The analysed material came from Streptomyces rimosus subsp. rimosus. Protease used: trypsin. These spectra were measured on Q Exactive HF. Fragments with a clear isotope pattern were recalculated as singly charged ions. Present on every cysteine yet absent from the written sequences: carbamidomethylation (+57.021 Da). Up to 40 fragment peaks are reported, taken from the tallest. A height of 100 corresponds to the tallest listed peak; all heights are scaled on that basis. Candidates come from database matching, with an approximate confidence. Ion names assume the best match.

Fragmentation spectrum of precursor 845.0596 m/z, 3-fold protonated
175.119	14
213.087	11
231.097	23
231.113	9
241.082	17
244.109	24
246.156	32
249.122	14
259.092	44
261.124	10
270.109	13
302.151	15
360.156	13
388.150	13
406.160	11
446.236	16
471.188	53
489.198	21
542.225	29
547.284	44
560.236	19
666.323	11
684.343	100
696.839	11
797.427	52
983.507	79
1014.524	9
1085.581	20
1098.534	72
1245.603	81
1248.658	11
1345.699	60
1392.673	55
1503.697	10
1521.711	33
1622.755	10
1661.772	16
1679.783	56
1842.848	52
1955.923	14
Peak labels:
175.119 y1
246.156 y2
446.236 y4
547.284 y5
684.343 y6
797.427 y7
983.507 y8
1098.534 y9
1245.603 y10
1392.673 y11
696.839 y11^2+
1521.711 y12
1622.755 y13
1679.783 y14
1842.848 y15
1955.923 y16
259.092 b2
406.160 b3
1503.697 y12-H2O
1661.772 y14-H2O
241.082 b2-H2O
388.150 b3-H2O
489.198 b4-H2O
560.236 b5-H2O
231.097 a2
231.113 int. FT-H2O
249.122 int. FT
Ranked matches:
* EEFTALYGTEFFDWLHTAEAR (high)
Mods: none | Chemical formula: C118H161N27O36 | Mass error: -1.1 ppm | Share of listed intensity explained: 77% | Cleavages seen: 17 of 20 | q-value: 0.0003 | From protein: Multifunctional cyclase-dehydratase-3-O-methyl transferase TcmN (tcmN1, A0ABY3YTA2) | Organism: Streptomyces rimosus | Observed mass: 2532.157 Da | Order not fixed by the main ion series: T4-A5, A18-E19